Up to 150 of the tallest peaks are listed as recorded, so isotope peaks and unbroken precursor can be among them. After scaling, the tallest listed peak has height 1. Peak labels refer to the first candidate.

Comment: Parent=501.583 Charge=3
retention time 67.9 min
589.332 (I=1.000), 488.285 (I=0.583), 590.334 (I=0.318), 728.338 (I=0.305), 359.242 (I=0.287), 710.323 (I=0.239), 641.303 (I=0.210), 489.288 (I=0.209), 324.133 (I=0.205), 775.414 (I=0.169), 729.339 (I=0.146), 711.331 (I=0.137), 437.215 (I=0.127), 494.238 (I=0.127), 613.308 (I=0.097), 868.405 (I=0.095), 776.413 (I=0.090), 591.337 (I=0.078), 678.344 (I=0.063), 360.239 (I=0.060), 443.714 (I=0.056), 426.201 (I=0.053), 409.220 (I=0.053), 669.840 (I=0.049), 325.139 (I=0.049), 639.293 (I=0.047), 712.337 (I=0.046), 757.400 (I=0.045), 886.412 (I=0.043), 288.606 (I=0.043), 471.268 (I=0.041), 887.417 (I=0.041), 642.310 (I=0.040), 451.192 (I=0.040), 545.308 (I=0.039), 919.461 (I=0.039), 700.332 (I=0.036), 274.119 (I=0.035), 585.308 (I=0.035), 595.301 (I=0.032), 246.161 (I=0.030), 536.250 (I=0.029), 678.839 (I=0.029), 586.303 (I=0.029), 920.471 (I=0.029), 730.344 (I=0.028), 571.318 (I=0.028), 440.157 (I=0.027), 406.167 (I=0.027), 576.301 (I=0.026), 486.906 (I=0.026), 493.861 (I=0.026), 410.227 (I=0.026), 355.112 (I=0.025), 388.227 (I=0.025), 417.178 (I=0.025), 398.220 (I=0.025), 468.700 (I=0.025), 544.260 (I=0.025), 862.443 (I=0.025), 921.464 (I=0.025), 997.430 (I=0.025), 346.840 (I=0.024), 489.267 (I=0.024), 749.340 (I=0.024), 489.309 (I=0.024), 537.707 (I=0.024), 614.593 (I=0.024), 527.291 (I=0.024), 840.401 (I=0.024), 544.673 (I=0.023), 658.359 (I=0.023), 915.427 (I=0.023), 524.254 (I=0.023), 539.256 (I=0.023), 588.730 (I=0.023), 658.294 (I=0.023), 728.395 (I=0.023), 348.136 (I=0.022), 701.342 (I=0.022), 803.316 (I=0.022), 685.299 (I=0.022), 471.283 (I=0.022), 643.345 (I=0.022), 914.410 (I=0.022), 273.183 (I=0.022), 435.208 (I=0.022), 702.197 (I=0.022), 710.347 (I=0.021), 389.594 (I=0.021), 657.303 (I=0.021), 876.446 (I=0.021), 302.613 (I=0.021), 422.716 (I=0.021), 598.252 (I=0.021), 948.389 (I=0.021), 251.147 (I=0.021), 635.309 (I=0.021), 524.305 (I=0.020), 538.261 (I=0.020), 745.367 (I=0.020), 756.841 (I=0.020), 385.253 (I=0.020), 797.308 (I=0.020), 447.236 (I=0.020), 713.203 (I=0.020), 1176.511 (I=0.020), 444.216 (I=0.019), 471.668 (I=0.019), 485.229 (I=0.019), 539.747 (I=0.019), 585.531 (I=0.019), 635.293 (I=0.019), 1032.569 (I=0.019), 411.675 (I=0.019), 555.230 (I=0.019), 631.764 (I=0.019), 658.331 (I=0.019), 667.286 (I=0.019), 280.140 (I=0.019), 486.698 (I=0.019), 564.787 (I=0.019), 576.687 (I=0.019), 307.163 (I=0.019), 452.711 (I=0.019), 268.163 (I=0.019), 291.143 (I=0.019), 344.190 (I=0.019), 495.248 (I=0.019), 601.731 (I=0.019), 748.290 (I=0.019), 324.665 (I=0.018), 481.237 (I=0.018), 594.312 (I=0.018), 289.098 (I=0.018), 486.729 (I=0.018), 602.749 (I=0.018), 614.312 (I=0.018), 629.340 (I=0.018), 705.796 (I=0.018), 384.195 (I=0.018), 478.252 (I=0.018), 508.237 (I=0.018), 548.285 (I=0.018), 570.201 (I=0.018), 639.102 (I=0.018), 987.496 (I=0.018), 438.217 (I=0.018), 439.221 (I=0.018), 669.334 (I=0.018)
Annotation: y(2)+ +AR at 246.161, y(3)+ +L at 359.242, y(4)+ +E at 488.285, y(5)+ +T at 589.332, y(6)+ +W at 775.414, y(7)+ +S at 862.443, b(3)+ +ADH at 324.133, b(4)+ +L at 437.215, b(5)+ +G at 494.238, b(6)+ +F at 641.303, b(7)+ +S at 728.338, b(8)+ +W at 914.410, b(9)++ +T at 508.237, y(5)-H2O+ at 571.318, y(6)-H2O+ at 757.400, y(7)-H2O++ at 422.716, b(7)-H2O+ at 710.323, a(4)+ at 409.220, a(6)+ at 613.308, int. SW at 274.119, int. WTE at 417.178, b(3)+ isotope at 325.139, a(4)+ isotope at 410.227, b(4)+ isotope at 438.217, y(4)+ isotope at 489.288, y(5)+ isotope at 590.334, y(5)+ 2nd isotope at 591.337, a(6)+ isotope at 614.312, b(6)+ isotope at 642.310, b(7)-H2O+ isotope at 711.331, b(7)-H2O+ 2nd isotope at 712.337, b(7)+ isotope at 729.339, b(7)+ 2nd isotope at 730.344, y(6)+ isotope at 776.413
Sequence: ADHLGFSWTELAR
Chance of being right: 0.99
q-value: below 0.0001
Species: Homo sapiens
Precursor neutral mass: 1501.727 Da
Termini: one end was not made by the enzyme
Stretches of unproven order: A1-H3, A12-R13

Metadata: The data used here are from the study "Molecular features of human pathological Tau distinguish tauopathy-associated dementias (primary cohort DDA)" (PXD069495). The sample was obtained from Homo sapiens. The sample: material: cerebral cortex; clinical group: Alzheimer disease; extract: sarkosyl-insoluble fraction. Enzymatic digestion was performed using trypsin. Spectra from timsTOF Pro.